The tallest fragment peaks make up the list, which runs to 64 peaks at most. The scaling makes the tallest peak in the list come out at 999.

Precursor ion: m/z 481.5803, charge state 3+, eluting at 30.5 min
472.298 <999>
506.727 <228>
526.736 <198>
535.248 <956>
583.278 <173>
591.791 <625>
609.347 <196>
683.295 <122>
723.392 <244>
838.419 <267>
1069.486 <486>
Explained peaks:
526.736	y9-NH3++
535.248	y9++
583.278	y10-NH3++
591.791	y10++
609.347	y5+
723.392	y6+
838.419	y7+
1069.486	y9+
Peptide matches:
1. IFLGC(pam)DNHPLSR (confidence 75%)
2. something unlisted (confidence 25%)
Measured neutral mass: 1441.719 Da

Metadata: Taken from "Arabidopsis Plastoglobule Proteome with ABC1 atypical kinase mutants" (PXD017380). Species sampled: Arabidopsis thaliana. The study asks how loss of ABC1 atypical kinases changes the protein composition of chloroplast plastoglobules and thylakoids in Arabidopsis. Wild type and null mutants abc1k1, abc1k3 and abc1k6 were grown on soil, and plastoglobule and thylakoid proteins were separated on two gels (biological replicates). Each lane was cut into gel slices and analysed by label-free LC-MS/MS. Digestion enzyme: trypsin. Mass spectrometer: Q Exactive.